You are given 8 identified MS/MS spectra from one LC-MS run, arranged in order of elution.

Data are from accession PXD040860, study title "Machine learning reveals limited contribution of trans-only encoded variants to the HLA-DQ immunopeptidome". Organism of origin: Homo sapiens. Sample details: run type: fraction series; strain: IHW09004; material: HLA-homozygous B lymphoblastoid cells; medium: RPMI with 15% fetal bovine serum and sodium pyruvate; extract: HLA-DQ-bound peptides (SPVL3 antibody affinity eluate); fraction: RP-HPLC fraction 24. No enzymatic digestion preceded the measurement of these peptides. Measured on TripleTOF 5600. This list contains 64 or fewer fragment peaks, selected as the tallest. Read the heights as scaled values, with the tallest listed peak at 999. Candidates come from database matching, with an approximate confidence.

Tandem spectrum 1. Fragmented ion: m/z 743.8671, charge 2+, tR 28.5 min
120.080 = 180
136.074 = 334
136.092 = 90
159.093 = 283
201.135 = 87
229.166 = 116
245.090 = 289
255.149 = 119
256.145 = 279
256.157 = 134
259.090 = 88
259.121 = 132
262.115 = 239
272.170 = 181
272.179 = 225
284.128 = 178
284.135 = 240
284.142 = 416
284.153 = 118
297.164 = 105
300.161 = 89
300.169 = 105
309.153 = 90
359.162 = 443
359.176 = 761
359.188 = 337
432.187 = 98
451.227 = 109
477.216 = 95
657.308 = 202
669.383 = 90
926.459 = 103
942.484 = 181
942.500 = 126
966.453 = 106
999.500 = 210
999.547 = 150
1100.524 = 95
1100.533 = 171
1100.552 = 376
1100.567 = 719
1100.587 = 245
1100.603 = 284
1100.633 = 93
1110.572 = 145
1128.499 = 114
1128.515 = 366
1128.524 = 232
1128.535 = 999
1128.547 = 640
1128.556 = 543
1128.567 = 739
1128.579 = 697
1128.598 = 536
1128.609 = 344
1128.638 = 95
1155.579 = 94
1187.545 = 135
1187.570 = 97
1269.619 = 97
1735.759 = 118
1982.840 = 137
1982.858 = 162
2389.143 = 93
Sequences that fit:
  WIVRNSWGEPWG, probability 0.95
Theoretical neutral mass: 1485.7153 Da | Precursor mass error: +2.9 ppm | Bonds covered: 6 of 11 | Protein's organism: Homo sapiens | Precursor neutral mass: 1485.720 Da
Assignments:
120.080 = 180 "?"
136.074 = 334 "?"
136.092 = 90 "?"
159.093 = 283 "immonium W"
201.135 = 87 "?"
229.166 = 116 "?"
245.090 = 289 "?"
255.149 = 119 "?"
256.145 = 279 "?"
256.157 = 134 "?"
259.090 = 88 "?"
259.121 = 132 "?"
262.115 = 239 "y2"
272.170 = 181 "?"
272.179 = 225 "a2"
284.128 = 178 "?"
284.135 = 240 "?"
284.142 = 416 "?"
284.153 = 118 "?"
297.164 = 105 "?"
300.161 = 89 "?"
300.169 = 105 "b2"
309.153 = 90 "?"
359.162 = 443 "?"
359.176 = 761 "y3"
359.188 = 337 "?"
432.187 = 98 "?"
451.227 = 109 "?"
477.216 = 95 "?"
657.308 = 202 "?"
669.383 = 90 "b5"
926.459 = 103 "?"
942.484 = 181 "?"
942.500 = 126 "b7"
966.453 = 106 "?"
999.500 = 210 "b8"
999.547 = 150 "?"
1100.524 = 95 "?"
1100.533 = 171 "?"
1100.552 = 376 "?"
1100.567 = 719 "a9"
1100.587 = 245 "?"
1100.603 = 284 "?"
1100.633 = 93 "?"
1110.572 = 145 "b9-H2O"
1128.499 = 114 "?"
1128.515 = 366 "?"
1128.524 = 232 "?"
1128.535 = 999 "?"
1128.547 = 640 "?"
1128.556 = 543 "b9"
1128.567 = 739 "?"
1128.579 = 697 "?"
1128.598 = 536 "?"
1128.609 = 344 "?"
1128.638 = 95 "?"
1155.579 = 94 "?"
1187.545 = 135 "?"
1187.570 = 97 "y10"
1269.619 = 97 "?"
1735.759 = 118 "?"
1982.840 = 137 "?"
1982.858 = 162 "?"
2389.143 = 93 "?"

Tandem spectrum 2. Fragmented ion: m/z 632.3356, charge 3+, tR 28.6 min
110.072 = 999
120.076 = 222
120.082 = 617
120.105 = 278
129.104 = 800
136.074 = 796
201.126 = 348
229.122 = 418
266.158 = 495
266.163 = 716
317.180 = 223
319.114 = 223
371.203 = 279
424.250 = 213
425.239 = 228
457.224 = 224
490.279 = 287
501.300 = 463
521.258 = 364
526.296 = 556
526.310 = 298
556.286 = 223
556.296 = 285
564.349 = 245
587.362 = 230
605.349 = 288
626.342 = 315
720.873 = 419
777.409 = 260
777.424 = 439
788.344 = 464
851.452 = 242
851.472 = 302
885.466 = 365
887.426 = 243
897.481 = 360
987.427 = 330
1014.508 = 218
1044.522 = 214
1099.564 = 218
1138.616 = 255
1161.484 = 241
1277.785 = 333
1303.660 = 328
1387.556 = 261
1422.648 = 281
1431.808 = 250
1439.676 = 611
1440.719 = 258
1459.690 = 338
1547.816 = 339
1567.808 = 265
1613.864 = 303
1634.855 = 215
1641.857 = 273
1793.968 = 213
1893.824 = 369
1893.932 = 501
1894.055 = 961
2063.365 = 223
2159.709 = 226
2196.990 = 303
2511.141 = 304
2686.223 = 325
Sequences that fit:
  LDLLHSTAFEELHKLE, probability 0.99
Theoretical neutral mass: 1893.9836 Da | Precursor mass error: +0.7 ppm | Bonds covered: 8 of 15 | Protein's organism: Homo sapiens | Precursor neutral mass: 1893.985 Da
Assignments:
110.072 = 999 "immonium H"
120.076 = 222 "?"
120.082 = 617 "immonium F"
120.105 = 278 "?"
129.104 = 800 "?"
136.074 = 796 "?"
201.126 = 348 "a2"
229.122 = 418 "b2"
266.158 = 495 "?"
266.163 = 716 "?"
317.180 = 223 "?"
319.114 = 223 "?"
371.203 = 279 "?"
424.250 = 213 "?"
425.239 = 228 "?"
457.224 = 224 "?"
490.279 = 287 "?"
501.300 = 463 "?"
521.258 = 364 "?"
526.296 = 556 "y4"
526.310 = 298 "?"
556.286 = 223 "?"
556.296 = 285 "y14^3"
564.349 = 245 "?"
587.362 = 230 "?"
605.349 = 288 "?"
626.342 = 315 "precursor-H2O^3"
720.873 = 419 "y12^2"
777.409 = 260 "y13^2"
777.424 = 439 "?"
788.344 = 464 "?"
851.452 = 242 "?"
851.472 = 302 "b8"
885.466 = 365 "?"
887.426 = 243 "?"
897.481 = 360 "y7"
987.427 = 330 "?"
1014.508 = 218 "?"
1044.522 = 214 "y8"
1099.564 = 218 "?"
1138.616 = 255 "?"
1161.484 = 241 "?"
1277.785 = 333 "?"
1303.660 = 328 "y11"
1387.556 = 261 "?"
1422.648 = 281 "?"
1431.808 = 250 "?"
1439.676 = 611 "?"
1440.719 = 258 "y12"
1459.690 = 338 "?"
1547.816 = 339 "?"
1567.808 = 265 "?"
1613.864 = 303 "?"
1634.855 = 215 "b14"
1641.857 = 273 "?"
1793.968 = 213 "?"
1893.824 = 369 "?"
1893.932 = 501 "?"
1894.055 = 961 "?"
2063.365 = 223 "?"
2159.709 = 226 "?"
2196.990 = 303 "?"
2511.141 = 304 "?"
2686.223 = 325 "?"

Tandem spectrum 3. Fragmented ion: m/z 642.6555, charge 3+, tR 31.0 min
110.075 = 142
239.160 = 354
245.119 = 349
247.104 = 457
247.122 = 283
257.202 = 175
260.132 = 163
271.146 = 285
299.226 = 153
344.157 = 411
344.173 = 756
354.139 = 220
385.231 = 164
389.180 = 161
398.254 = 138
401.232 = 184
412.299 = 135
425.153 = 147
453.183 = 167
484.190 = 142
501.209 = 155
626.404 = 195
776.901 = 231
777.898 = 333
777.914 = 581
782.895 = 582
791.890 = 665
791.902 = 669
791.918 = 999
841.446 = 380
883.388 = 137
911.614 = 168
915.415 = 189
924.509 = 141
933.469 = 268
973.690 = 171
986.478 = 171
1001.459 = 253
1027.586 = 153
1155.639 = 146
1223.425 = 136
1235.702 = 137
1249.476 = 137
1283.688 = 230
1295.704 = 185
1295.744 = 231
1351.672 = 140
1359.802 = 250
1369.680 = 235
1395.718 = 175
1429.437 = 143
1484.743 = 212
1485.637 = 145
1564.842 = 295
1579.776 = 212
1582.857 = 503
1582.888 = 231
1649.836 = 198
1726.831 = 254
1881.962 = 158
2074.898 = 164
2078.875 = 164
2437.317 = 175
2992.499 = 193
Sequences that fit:
  (pyro)-QGGQFLRAVAQRCPSPPM, probability 0.90
Theoretical neutral mass: 1924.9400 Da | Precursor mass error: +2.4 ppm | Bonds covered: 8 of 17 | Protein's organism: Homo sapiens | Precursor neutral mass: 1924.945 Da
Assignments:
110.075 = 142 "?"
239.160 = 354 "?"
245.119 = 349 "?"
247.104 = 457 "y2"
247.122 = 283 "?"
257.202 = 175 "?"
260.132 = 163 "?"
271.146 = 285 "?"
299.226 = 153 "?"
344.157 = 411 "y3"
344.173 = 756 "?"
354.139 = 220 "b4"
385.231 = 164 "?"
389.180 = 161 "?"
398.254 = 138 "RAVA internal"
401.232 = 184 "?"
412.299 = 135 "?"
425.153 = 147 "?"
453.183 = 167 "?"
484.190 = 142 "b5-NH3"
501.209 = 155 "b5"
626.404 = 195 "?"
776.901 = 231 "?"
777.898 = 333 "y14-H2O^2"
777.914 = 581 "?"
782.895 = 582 "b15-H2O^2"
791.890 = 665 "?"
791.902 = 669 "b15^2"
791.918 = 999 "?"
841.446 = 380 "b8"
883.388 = 137 "?"
911.614 = 168 "?"
915.415 = 189 "y8"
924.509 = 141 "?"
933.469 = 268 "?"
973.690 = 171 "?"
986.478 = 171 "y9"
1001.459 = 253 "?"
1027.586 = 153 "?"
1155.639 = 146 "?"
1223.425 = 136 "?"
1235.702 = 137 "?"
1249.476 = 137 "?"
1283.688 = 230 "?"
1295.704 = 185 "b12"
1295.744 = 231 "?"
1351.672 = 140 "?"
1359.802 = 250 "?"
1369.680 = 235 "?"
1395.718 = 175 "?"
1429.437 = 143 "?"
1484.743 = 212 "?"
1485.637 = 145 "?"
1564.842 = 295 "?"
1579.776 = 212 "?"
1582.857 = 503 "?"
1582.888 = 231 "?"
1649.836 = 198 "?"
1726.831 = 254 "?"
1881.962 = 158 "?"
2074.898 = 164 "?"
2078.875 = 164 "?"
2437.317 = 175 "?"
2992.499 = 193 "?"

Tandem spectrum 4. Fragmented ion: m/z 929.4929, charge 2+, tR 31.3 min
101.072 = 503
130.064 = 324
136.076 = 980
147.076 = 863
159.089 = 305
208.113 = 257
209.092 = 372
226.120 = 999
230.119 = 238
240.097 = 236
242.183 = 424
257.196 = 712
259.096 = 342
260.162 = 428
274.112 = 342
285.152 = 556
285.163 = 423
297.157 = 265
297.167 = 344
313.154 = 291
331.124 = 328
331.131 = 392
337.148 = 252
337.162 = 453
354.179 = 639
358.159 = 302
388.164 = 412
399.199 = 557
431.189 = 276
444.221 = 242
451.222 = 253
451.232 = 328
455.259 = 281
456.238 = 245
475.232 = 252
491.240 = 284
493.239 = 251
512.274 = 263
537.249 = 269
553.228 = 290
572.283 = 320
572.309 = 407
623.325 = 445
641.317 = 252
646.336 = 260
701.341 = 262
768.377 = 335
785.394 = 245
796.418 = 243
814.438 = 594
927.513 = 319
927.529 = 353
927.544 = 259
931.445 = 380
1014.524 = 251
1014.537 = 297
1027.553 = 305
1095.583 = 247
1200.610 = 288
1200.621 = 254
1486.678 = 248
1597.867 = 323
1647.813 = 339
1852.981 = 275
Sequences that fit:
  LKSQDLELSWNLNGLQ, probability 0.99
Theoretical neutral mass: 1856.9632 Da | Precursor mass error: +4.3 ppm | Bonds covered: 8 of 15 | Protein's organism: Homo sapiens | Precursor neutral mass: 1856.971 Da
Assignments:
101.072 = 503 "immonium Q"
130.064 = 324 "?"
136.076 = 980 "?"
147.076 = 863 "y1"
159.089 = 305 "immonium W"
208.113 = 257 "?"
209.092 = 372 "?"
226.120 = 999 "?"
230.119 = 238 "?"
240.097 = 236 "?"
242.183 = 424 "b2"
257.196 = 712 "?"
259.096 = 342 "?"
260.162 = 428 "y2"
274.112 = 342 "?"
285.152 = 556 "LNG internal"
285.163 = 423 "?"
297.157 = 265 "?"
297.167 = 344 "?"
313.154 = 291 "?"
331.124 = 328 "SQD internal"
331.131 = 392 "?"
337.148 = 252 "?"
337.162 = 453 "?"
354.179 = 639 "?"
358.159 = 302 "DLE internal"
388.164 = 412 "SWN internal"
399.199 = 557 "NLNG internal"
431.189 = 276 "?"
444.221 = 242 "?"
451.222 = 253 "?"
451.232 = 328 "?"
455.259 = 281 "b8-H2O^2"
456.238 = 245 "?"
475.232 = 252 "?"
491.240 = 284 "?"
493.239 = 251 "?"
512.274 = 263 "?"
537.249 = 269 "?"
553.228 = 290 "?"
572.283 = 320 "?"
572.309 = 407 "b5"
623.325 = 445 "?"
641.317 = 252 "y6-NH3"
646.336 = 260 "?"
701.341 = 262 "?"
768.377 = 335 "?"
785.394 = 245 "?"
796.418 = 243 "b7-H2O"
814.438 = 594 "b7"
927.513 = 319 "b8"
927.529 = 353 "?"
927.544 = 259 "?"
931.445 = 380 "y8"
1014.524 = 251 "?"
1014.537 = 297 "b9"
1027.553 = 305 "y9-NH3"
1095.583 = 247 "?"
1200.610 = 288 "?"
1200.621 = 254 "b10"
1486.678 = 248 "?"
1597.867 = 323 "?"
1647.813 = 339 "?"
1852.981 = 275 "?"

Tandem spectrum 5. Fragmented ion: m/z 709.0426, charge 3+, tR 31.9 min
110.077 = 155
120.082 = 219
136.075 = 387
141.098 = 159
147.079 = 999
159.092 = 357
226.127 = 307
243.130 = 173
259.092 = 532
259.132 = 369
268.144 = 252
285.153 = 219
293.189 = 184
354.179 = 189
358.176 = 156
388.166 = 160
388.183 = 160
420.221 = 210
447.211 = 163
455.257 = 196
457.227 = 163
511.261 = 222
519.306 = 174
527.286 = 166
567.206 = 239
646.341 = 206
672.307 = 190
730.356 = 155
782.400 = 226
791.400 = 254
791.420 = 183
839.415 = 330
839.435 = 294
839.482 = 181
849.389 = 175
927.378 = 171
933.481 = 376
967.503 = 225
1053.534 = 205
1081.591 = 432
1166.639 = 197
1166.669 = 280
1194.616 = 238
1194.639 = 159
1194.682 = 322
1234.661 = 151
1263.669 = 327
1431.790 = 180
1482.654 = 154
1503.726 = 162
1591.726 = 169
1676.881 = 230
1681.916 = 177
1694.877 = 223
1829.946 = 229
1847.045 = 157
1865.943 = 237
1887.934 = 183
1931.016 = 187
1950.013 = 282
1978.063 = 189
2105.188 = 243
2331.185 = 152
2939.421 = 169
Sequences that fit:
  (pyro)-QRLKSQDLELSWNLNGLQ, probability 0.90
Theoretical neutral mass: 2124.0964 Da | Precursor mass error: +4.5 ppm | Bonds covered: 7 of 17 | Protein's organism: Homo sapiens | Precursor neutral mass: 2124.106 Da
Assignments:
110.077 = 155 "?"
120.082 = 219 "?"
136.075 = 387 "?"
141.098 = 159 "?"
147.079 = 999 "y1"
159.092 = 357 "immonium W"
226.127 = 307 "?"
243.130 = 173 "y2-NH3"
259.092 = 532 "?"
259.132 = 369 "?"
268.144 = 252 "b2"
285.153 = 219 "LNG internal"
293.189 = 184 "?"
354.179 = 189 "?"
358.176 = 156 "?"
388.166 = 160 "SWN internal"
388.183 = 160 "?"
420.221 = 210 "b7^2"
447.211 = 163 "?"
455.257 = 196 "?"
457.227 = 163 "?"
511.261 = 222 "?"
519.306 = 174 "?"
527.286 = 166 "y5-NH3"
567.206 = 239 "?"
646.341 = 206 "?"
672.307 = 190 "?"
730.356 = 155 "?"
782.400 = 226 "b13-H2O^2"
791.400 = 254 "b13^2"
791.420 = 183 "?"
839.415 = 330 "?"
839.435 = 294 "b7"
839.482 = 181 "?"
849.389 = 175 "?"
927.378 = 171 "?"
933.481 = 376 "b16^2"
967.503 = 225 "?"
1053.534 = 205 "?"
1081.591 = 432 "?"
1166.639 = 197 "a10"
1166.669 = 280 "?"
1194.616 = 238 "?"
1194.639 = 159 "b10"
1194.682 = 322 "?"
1234.661 = 151 "?"
1263.669 = 327 "b11-H2O"
1431.790 = 180 "?"
1482.654 = 154 "?"
1503.726 = 162 "?"
1591.726 = 169 "?"
1676.881 = 230 "b14-H2O"
1681.916 = 177 "?"
1694.877 = 223 "b14"
1829.946 = 229 "?"
1847.045 = 157 "?"
1865.943 = 237 "b16"
1887.934 = 183 "?"
1931.016 = 187 "?"
1950.013 = 282 "?"
1978.063 = 189 "?"
2105.188 = 243 "?"
2331.185 = 152 "?"
2939.421 = 169 "?"

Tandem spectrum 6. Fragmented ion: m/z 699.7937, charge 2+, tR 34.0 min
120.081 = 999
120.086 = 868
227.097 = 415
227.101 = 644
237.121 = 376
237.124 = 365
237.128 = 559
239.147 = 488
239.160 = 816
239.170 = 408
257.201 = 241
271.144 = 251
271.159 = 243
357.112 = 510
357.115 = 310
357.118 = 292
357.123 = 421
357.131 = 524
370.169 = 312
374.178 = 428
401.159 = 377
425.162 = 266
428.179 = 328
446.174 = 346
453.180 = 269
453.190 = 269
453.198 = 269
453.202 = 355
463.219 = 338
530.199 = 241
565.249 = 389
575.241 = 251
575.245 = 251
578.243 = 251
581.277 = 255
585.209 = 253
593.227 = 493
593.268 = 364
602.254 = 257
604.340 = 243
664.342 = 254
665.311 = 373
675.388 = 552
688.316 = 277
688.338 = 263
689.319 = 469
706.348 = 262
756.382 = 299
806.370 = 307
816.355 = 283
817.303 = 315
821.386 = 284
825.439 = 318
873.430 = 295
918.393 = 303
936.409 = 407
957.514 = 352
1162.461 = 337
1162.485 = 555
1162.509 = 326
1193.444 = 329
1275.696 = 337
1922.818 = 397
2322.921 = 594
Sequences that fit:
  EMNAFLDDPEFA, probability 0.95
Theoretical neutral mass: 1397.5809 Da | Precursor mass error: -5.8 ppm | Bonds covered: 6 of 11 | Protein's organism: Homo sapiens | Precursor neutral mass: 1397.573 Da
Assignments:
120.081 = 999 "immonium F"
120.086 = 868 "?"
227.097 = 415 "?"
227.101 = 644 "?"
237.121 = 376 "?"
237.124 = 365 "y2"
237.128 = 559 "?"
239.147 = 488 "?"
239.160 = 816 "?"
239.170 = 408 "?"
257.201 = 241 "?"
271.144 = 251 "?"
271.159 = 243 "?"
357.112 = 510 "?"
357.115 = 310 "?"
357.118 = 292 "?"
357.123 = 421 "b3-H2O"
357.131 = 524 "?"
370.169 = 312 "?"
374.178 = 428 "PEF internal"
401.159 = 377 "?"
425.162 = 266 "?"
428.179 = 328 "?"
446.174 = 346 "b4"
453.180 = 269 "?"
453.190 = 269 "?"
453.198 = 269 "?"
453.202 = 355 "?"
463.219 = 338 "y4"
530.199 = 241 "?"
565.249 = 389 "a5"
575.241 = 251 "b5-H2O"
575.245 = 251 "?"
578.243 = 251 "y5"
581.277 = 255 "?"
585.209 = 253 "?"
593.227 = 493 "b5"
593.268 = 364 "?"
602.254 = 257 "?"
604.340 = 243 "?"
664.342 = 254 "?"
665.311 = 373 "?"
675.388 = 552 "?"
688.316 = 277 "b6-H2O"
688.338 = 263 "?"
689.319 = 469 "b6-NH3"
706.348 = 262 "b6"
756.382 = 299 "?"
806.370 = 307 "y7"
816.355 = 283 "?"
817.303 = 315 "?"
821.386 = 284 "?"
825.439 = 318 "?"
873.430 = 295 "?"
918.393 = 303 "b8-H2O"
936.409 = 407 "b8"
957.514 = 352 "?"
1162.461 = 337 "b10"
1162.485 = 555 "?"
1162.509 = 326 "?"
1193.444 = 329 "?"
1275.696 = 337 "?"
1922.818 = 397 "?"
2322.921 = 594 "?"

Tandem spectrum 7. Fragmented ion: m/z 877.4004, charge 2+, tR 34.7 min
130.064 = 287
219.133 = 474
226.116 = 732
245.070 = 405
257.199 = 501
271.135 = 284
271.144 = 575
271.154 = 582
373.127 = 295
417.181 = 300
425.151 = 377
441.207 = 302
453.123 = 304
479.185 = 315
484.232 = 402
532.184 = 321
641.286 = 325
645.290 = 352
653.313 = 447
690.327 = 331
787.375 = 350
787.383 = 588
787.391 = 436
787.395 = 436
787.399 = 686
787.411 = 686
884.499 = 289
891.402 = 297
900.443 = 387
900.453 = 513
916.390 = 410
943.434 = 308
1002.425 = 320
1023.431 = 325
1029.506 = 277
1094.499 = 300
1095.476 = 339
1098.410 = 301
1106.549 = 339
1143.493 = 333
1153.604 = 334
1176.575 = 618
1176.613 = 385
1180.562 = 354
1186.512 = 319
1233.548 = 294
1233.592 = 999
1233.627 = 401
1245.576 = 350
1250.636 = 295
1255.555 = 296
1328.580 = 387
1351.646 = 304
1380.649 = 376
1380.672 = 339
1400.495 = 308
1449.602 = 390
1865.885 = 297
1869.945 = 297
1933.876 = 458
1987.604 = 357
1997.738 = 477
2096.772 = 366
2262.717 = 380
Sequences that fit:
  EDEFGFEIPDIDAEK, probability 0.98
Theoretical neutral mass: 1752.7730 Da | Precursor mass error: +7.5 ppm | Bonds covered: 8 of 14 | Protein's organism: Homo sapiens | Precursor neutral mass: 1752.786 Da
Assignments:
130.064 = 287 "?"
219.133 = 474 "?"
226.116 = 732 "?"
245.070 = 405 "b2"
257.199 = 501 "?"
271.135 = 284 "?"
271.144 = 575 "?"
271.154 = 582 "?"
373.127 = 295 "?"
417.181 = 300 "?"
425.151 = 377 "?"
441.207 = 302 "?"
453.123 = 304 "?"
479.185 = 315 "?"
484.232 = 402 "?"
532.184 = 321 "?"
641.286 = 325 "?"
645.290 = 352 "?"
653.313 = 447 "?"
690.327 = 331 "y6"
787.375 = 350 "?"
787.383 = 588 "y7"
787.391 = 436 "?"
787.395 = 436 "?"
787.399 = 686 "?"
787.411 = 686 "?"
884.499 = 289 "?"
891.402 = 297 "?"
900.443 = 387 "?"
900.453 = 513 "y8"
916.390 = 410 "?"
943.434 = 308 "?"
1002.425 = 320 "?"
1023.431 = 325 "?"
1029.506 = 277 "y9"
1094.499 = 300 "?"
1095.476 = 339 "?"
1098.410 = 301 "?"
1106.549 = 339 "?"
1143.493 = 333 "?"
1153.604 = 334 "?"
1176.575 = 618 "y10"
1176.613 = 385 "?"
1180.562 = 354 "?"
1186.512 = 319 "?"
1233.548 = 294 "?"
1233.592 = 999 "y11"
1233.627 = 401 "?"
1245.576 = 350 "?"
1250.636 = 295 "?"
1255.555 = 296 "?"
1328.580 = 387 "?"
1351.646 = 304 "?"
1380.649 = 376 "?"
1380.672 = 339 "y12"
1400.495 = 308 "?"
1449.602 = 390 "?"
1865.885 = 297 "?"
1869.945 = 297 "?"
1933.876 = 458 "?"
1987.604 = 357 "?"
1997.738 = 477 "?"
2096.772 = 366 "?"
2262.717 = 380 "?"

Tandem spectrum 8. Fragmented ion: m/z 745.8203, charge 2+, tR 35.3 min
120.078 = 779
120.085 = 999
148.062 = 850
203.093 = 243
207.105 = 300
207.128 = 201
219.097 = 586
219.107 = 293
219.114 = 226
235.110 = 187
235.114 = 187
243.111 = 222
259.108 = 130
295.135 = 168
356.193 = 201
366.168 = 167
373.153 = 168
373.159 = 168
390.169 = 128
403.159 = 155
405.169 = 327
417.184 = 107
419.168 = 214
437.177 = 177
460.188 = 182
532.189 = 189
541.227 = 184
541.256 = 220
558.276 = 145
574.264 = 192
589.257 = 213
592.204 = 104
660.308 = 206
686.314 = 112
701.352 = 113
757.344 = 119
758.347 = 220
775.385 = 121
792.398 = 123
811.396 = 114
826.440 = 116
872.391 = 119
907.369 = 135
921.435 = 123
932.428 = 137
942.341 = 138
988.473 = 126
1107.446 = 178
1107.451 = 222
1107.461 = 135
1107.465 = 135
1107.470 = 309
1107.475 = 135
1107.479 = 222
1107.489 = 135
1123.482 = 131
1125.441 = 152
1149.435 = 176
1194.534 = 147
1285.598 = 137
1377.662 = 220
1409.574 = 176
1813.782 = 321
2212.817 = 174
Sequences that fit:
  MALNQFSDMSFAE, probability 0.99
Theoretical neutral mass: 1489.6218 Da | Precursor mass error: +2.9 ppm | Bonds covered: 7 of 12 | Protein's organism: Homo sapiens | Precursor neutral mass: 1489.626 Da
Assignments:
120.078 = 779 "immonium F"
120.085 = 999 "?"
148.062 = 850 "y1"
203.093 = 243 "b2"
207.105 = 300 "?"
207.128 = 201 "?"
219.097 = 586 "y2"
219.107 = 293 "?"
219.114 = 226 "?"
235.110 = 187 "?"
235.114 = 187 "?"
243.111 = 222 "?"
259.108 = 130 "?"
295.135 = 168 "?"
356.193 = 201 "LNQ internal"
366.168 = 167 "y3"
373.153 = 168 "?"
373.159 = 168 "?"
390.169 = 128 "?"
403.159 = 155 "?"
405.169 = 327 "?"
417.184 = 107 "?"
419.168 = 214 "?"
437.177 = 177 "?"
460.188 = 182 "?"
532.189 = 189 "?"
541.227 = 184 "?"
541.256 = 220 "b5-NH3"
558.276 = 145 "b5"
574.264 = 192 "?"
589.257 = 213 "?"
592.204 = 104 "?"
660.308 = 206 "?"
686.314 = 112 "?"
701.352 = 113 "?"
757.344 = 119 "?"
758.347 = 220 "?"
775.385 = 121 "?"
792.398 = 123 "b7"
811.396 = 114 "?"
826.440 = 116 "?"
872.391 = 119 "?"
907.369 = 135 "b8"
921.435 = 123 "?"
932.428 = 137 "?"
942.341 = 138 "?"
988.473 = 126 "?"
1107.446 = 178 "?"
1107.451 = 222 "?"
1107.461 = 135 "b10-H2O"
1107.465 = 135 "?"
1107.470 = 309 "?"
1107.475 = 135 "?"
1107.479 = 222 "?"
1107.489 = 135 "?"
1123.482 = 131 "?"
1125.441 = 152 "b10"
1149.435 = 176 "?"
1194.534 = 147 "?"
1285.598 = 137 "?"
1377.662 = 220 "?"
1409.574 = 176 "?"
1813.782 = 321 "?"
2212.817 = 174 "?"